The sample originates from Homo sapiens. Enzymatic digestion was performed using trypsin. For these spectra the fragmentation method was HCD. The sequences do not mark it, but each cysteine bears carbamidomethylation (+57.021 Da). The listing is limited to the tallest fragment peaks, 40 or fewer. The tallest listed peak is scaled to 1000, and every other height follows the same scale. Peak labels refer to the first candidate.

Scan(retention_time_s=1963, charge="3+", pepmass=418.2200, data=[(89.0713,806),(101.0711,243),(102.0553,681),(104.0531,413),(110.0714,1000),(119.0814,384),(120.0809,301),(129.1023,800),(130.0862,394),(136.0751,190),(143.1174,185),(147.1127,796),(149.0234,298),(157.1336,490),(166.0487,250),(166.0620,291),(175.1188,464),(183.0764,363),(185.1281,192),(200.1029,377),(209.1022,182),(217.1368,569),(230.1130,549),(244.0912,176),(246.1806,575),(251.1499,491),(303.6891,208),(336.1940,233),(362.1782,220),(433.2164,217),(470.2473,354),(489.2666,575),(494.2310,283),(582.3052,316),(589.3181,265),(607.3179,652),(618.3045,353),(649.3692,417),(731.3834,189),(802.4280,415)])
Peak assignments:
147.1127	y1
246.1806	y2
489.2666	y5
618.3045	y6
731.3834	y7
802.4280	y8
470.2473	y9^2
200.1029	b2
129.1023	y1-H2O
130.0862	y1-NH3
582.3052	y11-NH3^2
183.0764	b2-NH3
433.2164	b4-NH3
244.0912	internal-EGG
101.0711	Imm-Q
102.0553	Imm-E
110.0714	Imm-H
Leading candidate: AQIHALEGGEVK selected as M+1
Estimated confidence: 85%
Other possibilities: AQ(deam)IHALEGGEVK (confidence 5%)
Deamidation and a 13C precursor both add about 1 Da.
Calculated mass: 1250.6619 Da
Share of listed intensity explained: 48%
Protein's organism: Homo sapiens
Neutral mass: 1251.638 Da (M+1 peak)